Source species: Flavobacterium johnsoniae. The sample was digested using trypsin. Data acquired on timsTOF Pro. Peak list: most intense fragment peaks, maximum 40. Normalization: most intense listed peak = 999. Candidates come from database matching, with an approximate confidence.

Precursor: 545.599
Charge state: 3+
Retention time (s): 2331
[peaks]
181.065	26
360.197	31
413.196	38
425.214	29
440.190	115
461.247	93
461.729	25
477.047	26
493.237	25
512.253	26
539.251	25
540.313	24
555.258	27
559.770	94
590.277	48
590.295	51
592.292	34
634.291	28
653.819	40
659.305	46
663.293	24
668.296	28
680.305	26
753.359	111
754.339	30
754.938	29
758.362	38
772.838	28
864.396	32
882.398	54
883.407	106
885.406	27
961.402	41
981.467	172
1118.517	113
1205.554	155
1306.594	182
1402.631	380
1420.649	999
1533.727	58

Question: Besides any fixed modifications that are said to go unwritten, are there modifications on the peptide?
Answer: No, none to report.

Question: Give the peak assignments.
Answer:
mz,ion
360.20,y3 +ANR
461.25,y4 +T
590.30,y5 +E
753.36,y6 +Y
882.40,y7 +E
981.47,y8 +V
1118.52,y9 +H
559.77,y9++
1205.55,y10 +S
1306.59,y11 +T
1420.65,y12 +N
1533.73,y13 +I
864.40,y7-H2O
1402.63,y12-H2O
758.36,y13-H2O++
413.20,b4-NH3
425.21,int TSHV
440.19,int NTSH

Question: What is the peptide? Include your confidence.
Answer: {"TINTSHVEYETANR": "99%"}

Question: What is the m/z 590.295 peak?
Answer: It is y5 at m/z 590.295: the last 5 residues (ETANR), charge 1+.

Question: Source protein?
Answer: Elongation factor Tu (tuf, A5FIJ9), residues 62 to 75.

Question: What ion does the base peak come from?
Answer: The signal at m/z 1420.649 corresponds to y12, namely the last 12 residues (NTSHVEYETANR), charge 1+.